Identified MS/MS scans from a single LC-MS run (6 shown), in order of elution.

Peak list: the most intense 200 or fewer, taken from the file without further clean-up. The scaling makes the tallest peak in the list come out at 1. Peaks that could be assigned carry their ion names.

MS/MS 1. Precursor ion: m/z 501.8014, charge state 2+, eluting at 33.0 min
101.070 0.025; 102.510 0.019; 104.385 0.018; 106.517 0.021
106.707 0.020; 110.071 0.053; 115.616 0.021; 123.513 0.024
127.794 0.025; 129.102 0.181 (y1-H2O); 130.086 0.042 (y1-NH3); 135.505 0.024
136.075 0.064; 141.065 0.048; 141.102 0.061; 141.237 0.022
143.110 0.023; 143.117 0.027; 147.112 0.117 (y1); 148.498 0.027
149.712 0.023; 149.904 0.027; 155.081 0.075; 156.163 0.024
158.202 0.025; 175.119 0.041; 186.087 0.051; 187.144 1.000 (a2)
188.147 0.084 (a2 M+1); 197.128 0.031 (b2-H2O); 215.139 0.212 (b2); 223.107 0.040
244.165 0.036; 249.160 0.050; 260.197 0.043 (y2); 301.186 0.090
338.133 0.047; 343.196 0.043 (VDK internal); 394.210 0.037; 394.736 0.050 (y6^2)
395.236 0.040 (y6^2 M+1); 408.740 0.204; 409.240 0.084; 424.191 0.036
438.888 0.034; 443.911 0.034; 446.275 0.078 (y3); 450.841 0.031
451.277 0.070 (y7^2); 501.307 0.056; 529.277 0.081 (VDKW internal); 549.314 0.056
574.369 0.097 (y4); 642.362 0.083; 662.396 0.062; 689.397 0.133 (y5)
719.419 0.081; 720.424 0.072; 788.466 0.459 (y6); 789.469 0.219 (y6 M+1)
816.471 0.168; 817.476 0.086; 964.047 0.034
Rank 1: TIVDKWLK (99%)
Molecular formula: C48H79N11O12
Intensity explained: 57%
Probable second peptide in the scan: ANPGLQVFR, 2+, precursor 501.28. Ions: y1 175.119, b2 186.087, y4 549.314, y5 662.396, y6 719.419, y7 816.471

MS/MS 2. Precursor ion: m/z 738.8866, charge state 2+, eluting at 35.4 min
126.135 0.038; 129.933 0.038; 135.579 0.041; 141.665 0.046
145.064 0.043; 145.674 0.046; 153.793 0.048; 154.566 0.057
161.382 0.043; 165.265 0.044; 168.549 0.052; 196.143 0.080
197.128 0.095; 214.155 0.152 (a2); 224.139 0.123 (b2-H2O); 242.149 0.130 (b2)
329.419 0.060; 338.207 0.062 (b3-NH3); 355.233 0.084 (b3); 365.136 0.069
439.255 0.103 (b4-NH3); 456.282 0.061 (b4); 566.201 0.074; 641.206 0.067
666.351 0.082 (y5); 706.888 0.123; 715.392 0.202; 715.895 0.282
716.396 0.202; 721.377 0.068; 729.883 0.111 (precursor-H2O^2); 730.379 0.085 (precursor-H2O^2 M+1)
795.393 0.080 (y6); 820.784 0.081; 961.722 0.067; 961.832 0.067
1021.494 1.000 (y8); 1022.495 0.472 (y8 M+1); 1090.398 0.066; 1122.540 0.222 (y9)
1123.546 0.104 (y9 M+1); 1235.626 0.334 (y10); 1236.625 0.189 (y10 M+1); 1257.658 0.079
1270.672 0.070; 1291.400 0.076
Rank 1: QLLTPEEYQVTR (90%)
Molecular formula: C65H105N17O22
Intensity explained: 59%

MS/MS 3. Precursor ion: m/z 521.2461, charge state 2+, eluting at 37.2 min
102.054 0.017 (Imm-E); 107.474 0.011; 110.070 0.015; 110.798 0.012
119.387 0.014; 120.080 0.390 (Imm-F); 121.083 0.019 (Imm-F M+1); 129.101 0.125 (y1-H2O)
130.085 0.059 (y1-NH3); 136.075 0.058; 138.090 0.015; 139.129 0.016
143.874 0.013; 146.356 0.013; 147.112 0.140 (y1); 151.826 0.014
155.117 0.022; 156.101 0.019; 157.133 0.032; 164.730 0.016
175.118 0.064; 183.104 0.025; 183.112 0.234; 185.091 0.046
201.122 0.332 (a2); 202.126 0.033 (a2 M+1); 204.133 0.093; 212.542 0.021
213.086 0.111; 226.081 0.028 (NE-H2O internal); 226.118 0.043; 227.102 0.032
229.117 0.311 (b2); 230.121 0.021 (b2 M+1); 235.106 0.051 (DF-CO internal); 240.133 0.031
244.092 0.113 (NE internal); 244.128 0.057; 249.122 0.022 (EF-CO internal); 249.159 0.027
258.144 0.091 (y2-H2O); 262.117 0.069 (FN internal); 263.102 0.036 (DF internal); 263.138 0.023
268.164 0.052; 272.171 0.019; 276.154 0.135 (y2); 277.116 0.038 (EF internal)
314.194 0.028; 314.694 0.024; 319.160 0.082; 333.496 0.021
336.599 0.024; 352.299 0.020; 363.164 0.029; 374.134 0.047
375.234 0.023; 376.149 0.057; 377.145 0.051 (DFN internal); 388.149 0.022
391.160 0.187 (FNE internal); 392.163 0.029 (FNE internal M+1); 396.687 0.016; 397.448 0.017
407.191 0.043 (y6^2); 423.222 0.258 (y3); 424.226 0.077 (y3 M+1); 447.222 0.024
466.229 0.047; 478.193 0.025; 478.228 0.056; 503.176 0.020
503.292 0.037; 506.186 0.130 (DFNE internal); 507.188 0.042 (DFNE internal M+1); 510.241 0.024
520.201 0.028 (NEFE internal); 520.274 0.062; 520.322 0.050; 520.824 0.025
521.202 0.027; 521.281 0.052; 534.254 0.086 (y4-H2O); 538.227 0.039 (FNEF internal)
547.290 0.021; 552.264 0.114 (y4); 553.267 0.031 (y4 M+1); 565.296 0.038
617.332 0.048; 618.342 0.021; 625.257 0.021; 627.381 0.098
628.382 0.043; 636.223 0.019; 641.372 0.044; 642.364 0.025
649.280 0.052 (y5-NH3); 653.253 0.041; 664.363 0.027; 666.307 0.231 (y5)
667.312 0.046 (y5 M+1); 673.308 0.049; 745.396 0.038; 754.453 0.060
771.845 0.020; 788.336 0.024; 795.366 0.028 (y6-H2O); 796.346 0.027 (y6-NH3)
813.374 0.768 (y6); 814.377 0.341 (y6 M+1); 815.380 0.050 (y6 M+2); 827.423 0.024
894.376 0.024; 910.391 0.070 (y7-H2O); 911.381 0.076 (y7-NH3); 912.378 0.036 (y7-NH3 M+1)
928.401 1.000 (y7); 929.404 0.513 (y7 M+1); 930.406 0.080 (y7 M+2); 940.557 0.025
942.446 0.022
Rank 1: IDFNEFEK (99%)
Molecular formula: C48H68N10O16
Intensity explained: 70%

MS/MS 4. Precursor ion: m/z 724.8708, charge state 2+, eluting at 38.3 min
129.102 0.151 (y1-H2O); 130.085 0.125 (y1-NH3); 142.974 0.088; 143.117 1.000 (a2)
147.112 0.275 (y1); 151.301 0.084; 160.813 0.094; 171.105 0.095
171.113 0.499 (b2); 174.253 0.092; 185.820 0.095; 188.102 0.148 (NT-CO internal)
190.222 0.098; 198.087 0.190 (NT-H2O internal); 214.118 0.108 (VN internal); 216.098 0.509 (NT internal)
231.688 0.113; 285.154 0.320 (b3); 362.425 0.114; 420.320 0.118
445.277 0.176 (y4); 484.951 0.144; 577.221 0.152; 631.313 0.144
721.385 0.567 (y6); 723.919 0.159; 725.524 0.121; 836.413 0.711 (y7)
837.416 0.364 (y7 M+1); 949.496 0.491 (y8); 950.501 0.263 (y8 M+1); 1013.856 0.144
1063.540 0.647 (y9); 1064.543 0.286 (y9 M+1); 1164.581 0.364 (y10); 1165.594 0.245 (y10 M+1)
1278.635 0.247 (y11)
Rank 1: AVNTNLDFENAIK (99%)
Molecular formula: C63H101N17O22
Intensity explained: 81%

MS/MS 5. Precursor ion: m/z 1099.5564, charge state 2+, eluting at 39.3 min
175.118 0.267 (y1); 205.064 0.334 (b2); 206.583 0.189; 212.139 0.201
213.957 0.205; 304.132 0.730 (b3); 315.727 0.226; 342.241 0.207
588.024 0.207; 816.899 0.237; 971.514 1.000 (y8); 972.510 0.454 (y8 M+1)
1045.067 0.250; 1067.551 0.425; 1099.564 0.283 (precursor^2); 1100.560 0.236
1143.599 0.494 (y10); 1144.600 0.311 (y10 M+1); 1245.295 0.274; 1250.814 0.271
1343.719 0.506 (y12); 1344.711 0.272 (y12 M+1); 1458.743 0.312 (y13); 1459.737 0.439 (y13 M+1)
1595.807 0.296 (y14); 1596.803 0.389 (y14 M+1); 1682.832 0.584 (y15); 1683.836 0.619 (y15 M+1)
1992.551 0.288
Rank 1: M(ox)GVVLSHDSLATPINEITER (90%)
Molecular formula: C93H156N26O33S
Intensity explained: 69%

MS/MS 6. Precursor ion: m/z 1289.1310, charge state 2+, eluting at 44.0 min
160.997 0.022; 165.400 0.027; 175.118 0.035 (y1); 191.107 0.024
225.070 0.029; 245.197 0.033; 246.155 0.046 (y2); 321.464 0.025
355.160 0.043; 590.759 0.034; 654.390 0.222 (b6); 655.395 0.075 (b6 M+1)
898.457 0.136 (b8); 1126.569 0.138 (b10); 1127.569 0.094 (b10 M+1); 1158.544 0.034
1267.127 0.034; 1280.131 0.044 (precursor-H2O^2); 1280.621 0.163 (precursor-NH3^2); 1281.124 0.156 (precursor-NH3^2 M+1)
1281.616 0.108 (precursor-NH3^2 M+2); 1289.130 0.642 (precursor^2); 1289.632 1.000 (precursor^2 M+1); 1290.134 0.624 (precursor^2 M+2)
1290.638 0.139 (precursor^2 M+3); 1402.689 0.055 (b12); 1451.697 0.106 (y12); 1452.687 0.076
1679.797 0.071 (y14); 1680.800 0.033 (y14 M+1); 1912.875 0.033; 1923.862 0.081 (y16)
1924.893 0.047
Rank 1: RVIVADEDLDFENEEITLTEAR (90%)
Molecular formula: C110H177N29O42
Intensity explained: 90%

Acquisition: Sample species: Flavobacterium johnsoniae UW101. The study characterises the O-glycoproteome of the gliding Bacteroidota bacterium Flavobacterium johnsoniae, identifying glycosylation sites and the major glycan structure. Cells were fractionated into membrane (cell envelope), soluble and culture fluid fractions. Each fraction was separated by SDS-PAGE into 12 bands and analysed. Sample details: strain: UW101; extract: SDS-PAGE gel bands, trypsin digest. Proteolysis: trypsin. Mass spectrometer used: Orbitrap Fusion Lumos.